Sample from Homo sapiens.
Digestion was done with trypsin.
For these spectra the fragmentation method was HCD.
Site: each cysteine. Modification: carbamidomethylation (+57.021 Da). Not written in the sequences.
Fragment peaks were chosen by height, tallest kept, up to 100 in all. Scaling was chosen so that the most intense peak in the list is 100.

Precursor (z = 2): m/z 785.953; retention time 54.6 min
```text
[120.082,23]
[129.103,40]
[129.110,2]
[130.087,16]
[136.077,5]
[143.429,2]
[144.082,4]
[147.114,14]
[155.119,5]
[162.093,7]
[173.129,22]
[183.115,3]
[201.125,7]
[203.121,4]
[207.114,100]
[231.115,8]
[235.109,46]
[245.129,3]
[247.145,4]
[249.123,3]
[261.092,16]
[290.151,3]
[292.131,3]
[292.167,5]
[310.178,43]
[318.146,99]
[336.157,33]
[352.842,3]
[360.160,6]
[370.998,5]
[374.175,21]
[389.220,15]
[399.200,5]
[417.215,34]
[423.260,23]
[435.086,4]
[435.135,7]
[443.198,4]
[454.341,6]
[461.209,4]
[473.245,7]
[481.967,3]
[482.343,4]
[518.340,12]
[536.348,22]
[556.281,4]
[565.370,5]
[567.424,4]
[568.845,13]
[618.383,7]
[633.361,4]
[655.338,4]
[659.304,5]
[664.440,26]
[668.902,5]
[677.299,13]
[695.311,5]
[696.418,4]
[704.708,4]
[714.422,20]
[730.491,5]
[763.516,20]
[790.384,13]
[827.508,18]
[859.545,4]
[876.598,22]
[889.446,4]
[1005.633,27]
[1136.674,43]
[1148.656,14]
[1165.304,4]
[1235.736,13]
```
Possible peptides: {"SFTVMELVKIIYK": "99%"}
PTMs: none
Formula: C75H123N15O19S
Protein's organism: Homo sapiens
Precursor neutral mass: 1569.891 Da
Annotation:
a2 207.114
b3-H2O 318.146
b2 235.109
y2 310.178
y9 1136.674
y1-H2O 129.103
b4-H2O 417.215
b3 336.157
y8 1005.633
y5 664.440
F immonium 120.082
y3 423.260
int(TV-CO) 173.129
y4 536.348
y7 876.598
int(MEL) 374.175
y6 763.516
int(ME) 261.092
y1-NH3 130.087
y1 147.114
b10 1148.656
b7-H2O 790.384
y10 1235.736
b6-H2O 677.299
y9++ 568.845
y4-H2O 518.340
int(FT-H2O) 231.115
int(VMEL) 473.245
int(TV) 201.125
y10++ 618.383
int(LVKI) 454.341
int(VME) 360.160
y2-H2O 292.167
Y immonium 136.077
b6 695.311
y11++ 668.902
int(TVME) 461.209
b8-H2O 889.446
int(FT) 249.123
int(TV-H2O) 183.115